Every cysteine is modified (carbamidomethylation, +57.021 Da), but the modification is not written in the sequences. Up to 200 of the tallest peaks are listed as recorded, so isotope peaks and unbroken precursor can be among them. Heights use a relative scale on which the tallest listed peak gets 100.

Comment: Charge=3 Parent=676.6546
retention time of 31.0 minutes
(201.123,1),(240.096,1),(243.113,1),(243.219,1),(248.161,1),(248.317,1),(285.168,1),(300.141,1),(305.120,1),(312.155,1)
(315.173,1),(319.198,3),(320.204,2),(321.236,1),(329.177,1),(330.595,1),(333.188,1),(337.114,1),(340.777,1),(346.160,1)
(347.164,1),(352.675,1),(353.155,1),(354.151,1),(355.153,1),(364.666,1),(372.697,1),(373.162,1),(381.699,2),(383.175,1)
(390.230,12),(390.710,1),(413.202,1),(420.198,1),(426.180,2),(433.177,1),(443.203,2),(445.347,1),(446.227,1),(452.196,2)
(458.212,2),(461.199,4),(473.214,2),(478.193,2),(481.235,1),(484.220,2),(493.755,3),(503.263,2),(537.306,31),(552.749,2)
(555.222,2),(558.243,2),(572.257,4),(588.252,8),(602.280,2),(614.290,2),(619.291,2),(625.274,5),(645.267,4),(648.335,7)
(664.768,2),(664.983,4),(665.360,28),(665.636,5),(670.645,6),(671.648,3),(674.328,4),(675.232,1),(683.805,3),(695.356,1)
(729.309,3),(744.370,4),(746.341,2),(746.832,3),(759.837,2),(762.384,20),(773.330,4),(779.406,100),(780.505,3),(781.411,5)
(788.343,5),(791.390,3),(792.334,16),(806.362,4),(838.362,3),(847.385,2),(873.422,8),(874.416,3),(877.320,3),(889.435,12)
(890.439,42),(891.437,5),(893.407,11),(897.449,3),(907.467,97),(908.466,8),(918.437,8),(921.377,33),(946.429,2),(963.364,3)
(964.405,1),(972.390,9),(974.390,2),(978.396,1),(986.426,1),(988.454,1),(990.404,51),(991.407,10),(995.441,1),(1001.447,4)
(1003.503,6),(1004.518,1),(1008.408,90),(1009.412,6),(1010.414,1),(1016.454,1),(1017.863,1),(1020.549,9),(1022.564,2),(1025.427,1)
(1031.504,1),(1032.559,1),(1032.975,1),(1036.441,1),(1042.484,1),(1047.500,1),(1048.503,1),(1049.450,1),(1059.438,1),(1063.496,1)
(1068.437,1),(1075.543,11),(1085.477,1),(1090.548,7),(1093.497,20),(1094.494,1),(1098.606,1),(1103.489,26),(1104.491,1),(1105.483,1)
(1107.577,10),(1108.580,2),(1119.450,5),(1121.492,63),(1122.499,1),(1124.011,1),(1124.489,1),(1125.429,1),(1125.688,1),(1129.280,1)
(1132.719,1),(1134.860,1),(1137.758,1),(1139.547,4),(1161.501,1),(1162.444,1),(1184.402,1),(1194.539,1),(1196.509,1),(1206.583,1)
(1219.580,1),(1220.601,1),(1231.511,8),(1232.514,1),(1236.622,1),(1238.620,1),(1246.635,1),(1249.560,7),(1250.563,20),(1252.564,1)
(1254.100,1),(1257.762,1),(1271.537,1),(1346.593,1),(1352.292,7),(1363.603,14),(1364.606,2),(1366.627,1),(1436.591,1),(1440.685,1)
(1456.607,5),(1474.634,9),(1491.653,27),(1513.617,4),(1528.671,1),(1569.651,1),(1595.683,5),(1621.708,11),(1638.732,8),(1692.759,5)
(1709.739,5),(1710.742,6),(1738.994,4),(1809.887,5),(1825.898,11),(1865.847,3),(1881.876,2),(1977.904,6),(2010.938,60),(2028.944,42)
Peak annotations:
  248.161 y2 +TK
  319.198 y3 +A
  390.230 y4 +A
  537.306 y5 +F
  665.360 y6 +Q
  333.188 y6(2+)
  779.406 y7 +N
  907.467 y8 +Q
  1020.549 y9 +L
  1107.577 y10 +S
  1236.622 y11 +E
  1825.898 y16
  588.252 b5
  645.267 b6 +G
  792.334 b7 +F
  921.377 b8 +E
  461.199 b8(2+)
  1008.408 b9 +S
  1121.492 b10 +L
  1249.560 b11 +Q
  625.274 b11(2+)
  1363.603 b12 +N
  1491.653 b13 +Q
  746.341 b13(2+)
  1638.732 b14 +F
  1709.739 b15 +A
  1881.876 b17 +AT
  648.335 y6-17
  762.384 y7-17
  381.699 y7-17(2+)
  889.435 y8-18
  890.439 y8-17
  1003.503 y9-17
  1090.548 y10-17
  1219.580 y11-17
  433.177 b4-18
  990.404 b9-18
  1103.489 b10-18
  1346.593 b12-17
  1474.634 b13-17
  1621.708 b14-17
  1692.759 b15-17
  1093.497 a10
  670.645 precursor-18(3+)
  201.123 int SL
  443.203 int TFHG
  473.214 int STFH
  320.204 y3 isotope
  891.437 y8-17 isotope
  908.466 y8 isotope
  991.407 b9-18 isotope
  1009.412 b9 isotope
  1010.414 b9 2nd isotope
  1094.494 a10 isotope
  1104.491 b10-18 isotope
  1108.580 y10 isotope
  1122.499 b10 isotope
  1364.606 b12 isotope
  1710.742 b15 isotope
Likeliest peptide: DSTFHGFESLQNQFAATK, secure
Chemical formula: C90H130N24O30
Calculated mass: 2026.9385 Da
Error: +1.7 ppm
Intensity explained: 69%
Bonds covered: 14 of 17
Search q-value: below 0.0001
Observed mass: 2026.942 Da
Order not shown by the fragments: D1-S2, T3-H5

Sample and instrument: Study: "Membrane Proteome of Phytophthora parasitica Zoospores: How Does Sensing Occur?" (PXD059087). Organism: Phytophthora nicotianae. Sample details: material: zoospore flagella membrane fraction; time: zoospore stage; medium: V8 liquid medium, then 2% water agar for 7 days, zoospores released in water; extract: membrane-enriched (Mem-PER), SDS-PAGE gel band in-gel tryptic digest. The digesting enzyme was trypsin. Analysis was carried out on timsTOF Pro.